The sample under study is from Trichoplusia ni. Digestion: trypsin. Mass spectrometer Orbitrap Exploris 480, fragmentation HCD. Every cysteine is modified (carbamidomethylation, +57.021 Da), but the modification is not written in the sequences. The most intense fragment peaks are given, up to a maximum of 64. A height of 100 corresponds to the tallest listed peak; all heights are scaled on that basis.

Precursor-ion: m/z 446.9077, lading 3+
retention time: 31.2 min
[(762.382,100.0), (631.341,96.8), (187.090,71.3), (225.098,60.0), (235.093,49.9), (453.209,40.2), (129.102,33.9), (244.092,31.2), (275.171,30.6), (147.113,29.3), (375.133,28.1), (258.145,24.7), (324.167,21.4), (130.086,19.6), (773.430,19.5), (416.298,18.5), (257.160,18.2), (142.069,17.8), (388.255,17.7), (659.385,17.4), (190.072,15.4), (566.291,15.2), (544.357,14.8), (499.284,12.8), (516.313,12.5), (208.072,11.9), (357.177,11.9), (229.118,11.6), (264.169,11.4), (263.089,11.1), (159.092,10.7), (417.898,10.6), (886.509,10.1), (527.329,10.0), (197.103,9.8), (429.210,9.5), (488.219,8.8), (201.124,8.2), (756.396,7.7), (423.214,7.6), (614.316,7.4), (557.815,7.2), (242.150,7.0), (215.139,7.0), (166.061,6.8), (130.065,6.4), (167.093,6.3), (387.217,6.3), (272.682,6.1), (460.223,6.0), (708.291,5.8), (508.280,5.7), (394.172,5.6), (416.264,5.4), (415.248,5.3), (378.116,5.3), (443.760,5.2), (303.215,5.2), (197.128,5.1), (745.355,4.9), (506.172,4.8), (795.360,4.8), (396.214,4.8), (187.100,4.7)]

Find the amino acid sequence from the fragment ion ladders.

The precursor, m/z 446.9077 with charge state 3+, has neutral mass 1337.701 Da.

Take water plus a proton (19.018) as the start and read the y series from the C-terminus:
y1 147.113: +128.095 = K
y2 303.215: +156.102 = R
y3 416.298: +113.083 = L/I
y4 544.357: +128.059 = Q
y5 659.385: +115.028 = D
y6 773.430: +114.045 = N
y7 886.509: +113.079 = L/I
The gap from the last y ion to the whole peptide (MH+) is 452.20, which corresponds to residues not identified by this step

Reading from the N-terminal end, the b series starts at a proton (1.007):
b2 225.098: +224.091 = maybe H + S; order not shown
b3 324.167: +99.069 = V
b4 453.209: +129.042 = E
b5 566.291: +113.082 = L/I
b7 795.360: +229.069 = maybe D + N; order not shown

Result: [224.091]VELNDQLRK, incomplete where a mass is shown. Mass does not tell L from I, so L stands for either.

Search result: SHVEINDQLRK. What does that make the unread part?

The gap of 224.091 is SH, calculated 224.091.
Its calculated mass is 1337.705 Da, and the precursor gives 1337.701.

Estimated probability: 99%
What each peak is: {"147.113": "y1", "303.215": "y2", "416.298": "y3", "544.357": "y4", "272.682": "y4(2+)", "659.385": "y5", "773.430": "y6", "387.217": "y6(2+)", "886.509": "y7", "443.760": "y7(2+)", "508.280": "y8(2+)", "557.815": "y9(2+)", "417.898": "y10(3+)", "225.098": "b2", "324.167": "b3", "453.209": "b4", "566.291": "b5", "795.360": "b7", "129.102": "y1-H2O", "130.086": "y1-NH3", "527.329": "y4-NH3", "264.169": "y4-NH3(2+)", "756.396": "y6-NH3", "197.103": "a2", "357.177": "int. EIN"}